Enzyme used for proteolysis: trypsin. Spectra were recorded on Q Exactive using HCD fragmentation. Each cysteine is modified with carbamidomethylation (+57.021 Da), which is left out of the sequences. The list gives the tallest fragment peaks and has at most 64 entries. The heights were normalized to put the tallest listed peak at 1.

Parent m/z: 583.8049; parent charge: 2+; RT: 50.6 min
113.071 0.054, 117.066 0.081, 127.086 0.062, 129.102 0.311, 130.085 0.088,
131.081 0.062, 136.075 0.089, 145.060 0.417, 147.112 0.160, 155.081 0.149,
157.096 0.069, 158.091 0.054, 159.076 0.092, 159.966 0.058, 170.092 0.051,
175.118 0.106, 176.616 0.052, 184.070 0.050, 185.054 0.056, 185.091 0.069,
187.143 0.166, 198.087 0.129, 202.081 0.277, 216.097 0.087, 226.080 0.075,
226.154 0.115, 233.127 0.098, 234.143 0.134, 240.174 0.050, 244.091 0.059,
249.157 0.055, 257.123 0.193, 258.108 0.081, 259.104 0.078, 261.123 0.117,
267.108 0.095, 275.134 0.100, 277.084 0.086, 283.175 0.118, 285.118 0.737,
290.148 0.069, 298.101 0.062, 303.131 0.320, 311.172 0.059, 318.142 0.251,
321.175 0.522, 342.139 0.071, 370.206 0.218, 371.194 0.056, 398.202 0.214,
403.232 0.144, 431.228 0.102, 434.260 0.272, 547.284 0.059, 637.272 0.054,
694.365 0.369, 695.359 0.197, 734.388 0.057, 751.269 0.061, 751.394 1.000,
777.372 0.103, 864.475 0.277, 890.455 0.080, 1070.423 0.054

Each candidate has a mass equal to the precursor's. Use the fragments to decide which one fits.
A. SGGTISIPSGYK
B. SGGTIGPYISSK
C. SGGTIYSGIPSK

Candidate B. b and y ions matched: 6 for A, 10 for B and 7 for C.

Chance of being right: 99%
Fragment ions: 147.112 y(1), 234.143 y(2), 321.175 y(3), 434.260 y(4), 694.365 y(6), 751.394 y(7), 864.475 y(8), 145.060 b(2), 202.081 b(3), 303.131 b(4), 129.102 y(1)-H2O, 130.085 y(1)-NH3, 184.070 b(3)-H2O, 285.118 b(4)-H2O, 398.202 b(5)-H2O, 117.066 a(2), 275.134 a(4), 127.086 int. GP-CO, 131.081 int. GT-CO, 155.081 int. GP, 159.076 int. GT, 198.087 int. GGT-H2O, 216.097 int. GGT, 233.127 int. PY-CO, 261.123 int. PY, 318.142 int. GPY, 431.228 int. IGPY, 136.075 Y immonium